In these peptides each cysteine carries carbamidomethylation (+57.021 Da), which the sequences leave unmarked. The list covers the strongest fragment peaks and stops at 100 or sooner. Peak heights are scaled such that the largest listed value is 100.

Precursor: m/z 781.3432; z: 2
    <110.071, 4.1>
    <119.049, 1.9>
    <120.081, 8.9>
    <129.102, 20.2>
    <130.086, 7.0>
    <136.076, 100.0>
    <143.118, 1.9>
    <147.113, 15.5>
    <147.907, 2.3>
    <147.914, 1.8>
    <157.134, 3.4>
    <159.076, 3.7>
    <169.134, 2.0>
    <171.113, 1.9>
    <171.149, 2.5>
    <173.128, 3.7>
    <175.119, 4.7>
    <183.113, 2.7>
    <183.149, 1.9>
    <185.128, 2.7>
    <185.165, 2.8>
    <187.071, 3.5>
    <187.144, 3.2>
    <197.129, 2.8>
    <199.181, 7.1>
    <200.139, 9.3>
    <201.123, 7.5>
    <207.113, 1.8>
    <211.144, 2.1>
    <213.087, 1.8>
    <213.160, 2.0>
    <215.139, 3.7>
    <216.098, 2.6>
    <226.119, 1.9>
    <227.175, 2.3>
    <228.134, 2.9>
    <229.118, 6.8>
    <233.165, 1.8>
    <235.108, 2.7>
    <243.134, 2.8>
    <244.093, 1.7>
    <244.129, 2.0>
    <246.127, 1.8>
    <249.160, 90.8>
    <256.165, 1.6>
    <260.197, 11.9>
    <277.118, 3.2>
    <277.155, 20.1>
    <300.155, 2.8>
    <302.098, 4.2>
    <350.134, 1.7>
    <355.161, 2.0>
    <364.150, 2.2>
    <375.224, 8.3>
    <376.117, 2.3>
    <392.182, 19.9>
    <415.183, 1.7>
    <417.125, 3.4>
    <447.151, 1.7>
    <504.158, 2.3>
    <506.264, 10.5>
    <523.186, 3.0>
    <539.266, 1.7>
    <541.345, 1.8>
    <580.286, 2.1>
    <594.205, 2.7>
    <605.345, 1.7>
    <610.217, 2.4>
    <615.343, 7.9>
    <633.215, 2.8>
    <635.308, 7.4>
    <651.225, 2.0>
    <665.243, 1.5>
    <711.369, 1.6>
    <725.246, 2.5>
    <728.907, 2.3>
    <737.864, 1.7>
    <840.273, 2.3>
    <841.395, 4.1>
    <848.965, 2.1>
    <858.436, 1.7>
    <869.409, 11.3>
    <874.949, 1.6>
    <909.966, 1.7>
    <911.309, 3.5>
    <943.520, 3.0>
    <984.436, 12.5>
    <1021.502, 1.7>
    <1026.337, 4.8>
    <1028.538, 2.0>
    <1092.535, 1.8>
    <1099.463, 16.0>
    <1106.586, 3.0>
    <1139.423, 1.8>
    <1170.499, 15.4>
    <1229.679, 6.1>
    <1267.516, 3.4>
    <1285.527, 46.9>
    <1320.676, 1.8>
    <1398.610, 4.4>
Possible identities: {"YLDADDSFEMDIK": "firm"}
Modifications: none | Formula: C68H100N14O26S | Theoretical neutral mass: 1560.6654 Da | Share of listed intensity explained: 73% | Protein's organism: Sulfurospirillum multivorans
Fragment ions: {"120.081": "imm F", "129.102": "y1-18", "130.086": "y1-17", "136.076": "imm Y", "147.113": "y1", "159.076": "internal DA-28", "187.071": "internal DA", "201.123": "internal LD-28", "207.113": "internal SF-28", "229.118": "internal LD", "235.108": "internal SF", "249.160": "a2", "260.197": "y2", "277.118": "internal FE", "277.155": "b2", "300.155": "internal LDA", "302.098": "internal DAD", "350.134": "internal DSF", "364.150": "internal SFE", "375.224": "y3", "376.117": "internal EMD", "392.182": "b3", "415.183": "internal LDAD", "417.125": "internal DADD", "506.264": "y4", "523.186": "internal FEMD", "635.308": "y5", "869.409": "y7", "984.436": "y8", "1099.463": "y9", "1170.499": "y10", "1267.516": "y11-18", "1285.527": "y11", "1398.610": "y12"}

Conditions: The study covers Sulfurospirillum multivorans and Sulfurospirillum cavolei NBRC 109482. Experimental condition: material: cells; extract: crude extract, short SDS gel cleanup. The sample was digested using trypsin. How were the spectra acquired? On Orbitrap Fusion, using HCD.